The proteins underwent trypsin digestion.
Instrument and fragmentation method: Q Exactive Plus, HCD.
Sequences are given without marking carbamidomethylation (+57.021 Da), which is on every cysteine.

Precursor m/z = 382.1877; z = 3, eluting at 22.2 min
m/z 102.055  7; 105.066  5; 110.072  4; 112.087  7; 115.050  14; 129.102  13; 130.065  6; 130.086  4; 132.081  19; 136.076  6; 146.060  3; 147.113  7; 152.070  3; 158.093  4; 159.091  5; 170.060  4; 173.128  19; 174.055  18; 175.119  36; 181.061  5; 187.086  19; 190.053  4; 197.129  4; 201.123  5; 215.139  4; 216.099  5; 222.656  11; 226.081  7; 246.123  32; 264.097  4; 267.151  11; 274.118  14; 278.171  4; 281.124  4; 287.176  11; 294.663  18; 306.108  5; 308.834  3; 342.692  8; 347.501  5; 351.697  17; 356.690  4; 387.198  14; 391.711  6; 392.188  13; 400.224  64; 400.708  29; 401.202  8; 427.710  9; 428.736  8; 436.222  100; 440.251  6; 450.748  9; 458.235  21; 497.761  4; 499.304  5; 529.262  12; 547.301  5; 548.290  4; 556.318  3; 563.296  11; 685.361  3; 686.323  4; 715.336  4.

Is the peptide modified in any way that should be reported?
No modifications to list.

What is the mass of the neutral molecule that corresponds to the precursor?
Computed: 1143.541 Da. Method: (m/z − 1.00728) × 3.

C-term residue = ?
Arginine (R).

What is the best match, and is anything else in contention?
SWAPDRQER [99%]

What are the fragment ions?
102.055: Imm-E, 112.087: Imm-R-NH3, 158.093: y1-NH3, 159.091: Imm-W, 175.119: y1, 246.123: a2, 274.118: b2, 294.663: y4²⁺, 392.188: y6-NH3²⁺, 400.708: y6²⁺, 427.710: y7-NH3²⁺, 436.222: y7²⁺, 529.262: y8²⁺, 686.323: y5-NH3

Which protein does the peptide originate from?
Catalase (AXG93_3415s1390, A0A176WER9), residues 502 to 510; it is shared, with other genes numbering 1.

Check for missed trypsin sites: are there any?
1 missed: after R6.